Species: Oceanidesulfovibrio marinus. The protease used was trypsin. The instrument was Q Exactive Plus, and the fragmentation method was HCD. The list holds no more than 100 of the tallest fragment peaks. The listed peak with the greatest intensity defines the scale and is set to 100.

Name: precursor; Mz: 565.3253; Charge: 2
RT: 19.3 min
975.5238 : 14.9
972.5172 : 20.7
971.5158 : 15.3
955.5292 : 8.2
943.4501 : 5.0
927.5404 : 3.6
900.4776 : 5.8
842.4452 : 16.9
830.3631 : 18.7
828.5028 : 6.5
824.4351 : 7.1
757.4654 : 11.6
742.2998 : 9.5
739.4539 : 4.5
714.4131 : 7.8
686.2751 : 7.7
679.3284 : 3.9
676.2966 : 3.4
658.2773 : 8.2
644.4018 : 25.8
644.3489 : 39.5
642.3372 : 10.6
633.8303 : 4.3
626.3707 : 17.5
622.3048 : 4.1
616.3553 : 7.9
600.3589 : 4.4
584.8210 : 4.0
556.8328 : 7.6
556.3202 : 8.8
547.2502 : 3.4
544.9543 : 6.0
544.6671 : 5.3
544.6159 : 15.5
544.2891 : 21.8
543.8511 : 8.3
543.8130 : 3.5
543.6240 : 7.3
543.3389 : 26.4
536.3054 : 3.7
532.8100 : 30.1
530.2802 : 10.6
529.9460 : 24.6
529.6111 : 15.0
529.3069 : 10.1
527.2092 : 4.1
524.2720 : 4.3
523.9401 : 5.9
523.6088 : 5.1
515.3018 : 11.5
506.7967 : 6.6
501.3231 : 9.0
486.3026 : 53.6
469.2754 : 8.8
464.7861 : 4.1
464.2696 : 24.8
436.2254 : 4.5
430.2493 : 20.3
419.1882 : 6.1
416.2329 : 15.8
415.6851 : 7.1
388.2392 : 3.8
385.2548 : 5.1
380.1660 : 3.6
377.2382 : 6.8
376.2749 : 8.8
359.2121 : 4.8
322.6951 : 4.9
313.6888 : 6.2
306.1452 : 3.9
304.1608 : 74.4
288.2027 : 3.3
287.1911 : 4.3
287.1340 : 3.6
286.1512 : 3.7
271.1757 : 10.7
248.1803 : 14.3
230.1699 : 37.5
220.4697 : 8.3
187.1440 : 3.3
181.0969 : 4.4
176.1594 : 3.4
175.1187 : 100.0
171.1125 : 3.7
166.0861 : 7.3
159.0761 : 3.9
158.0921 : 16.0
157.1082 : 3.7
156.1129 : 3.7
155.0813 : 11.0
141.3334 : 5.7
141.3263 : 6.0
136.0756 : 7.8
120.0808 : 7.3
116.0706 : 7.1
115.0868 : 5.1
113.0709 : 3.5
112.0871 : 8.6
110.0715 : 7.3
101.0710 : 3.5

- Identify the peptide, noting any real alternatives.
  (tmt)-GEVEPTLR, confident

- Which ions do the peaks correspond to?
  y1 175.1187 | y4 486.3026 | b4 644.3489 | whole tag 230.1699 | b6 842.4452 | y1-NH3 158.0921 | b2 416.2329 | b3 515.3018 | y2-NH3 271.1757 | y4-NH3 469.2754 | precursor-H2O 2+ 556.3202 | immonium R-NH3 112.0871 | b7 955.5292 | y6 714.4131 | b6-H2O 824.4351 | b1 287.1911 | a2 388.2392 | y1-H2O 157.1082 | y2 288.2027

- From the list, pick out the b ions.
  b1, b2, b3, b4, b6 and b7.

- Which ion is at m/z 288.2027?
  The peak at m/z 288.2027 is y2: the last 2 residues (LR), charge 1+.

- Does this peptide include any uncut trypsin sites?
  Missed sites: 0.

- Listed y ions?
  y1, y2, y4 and y6.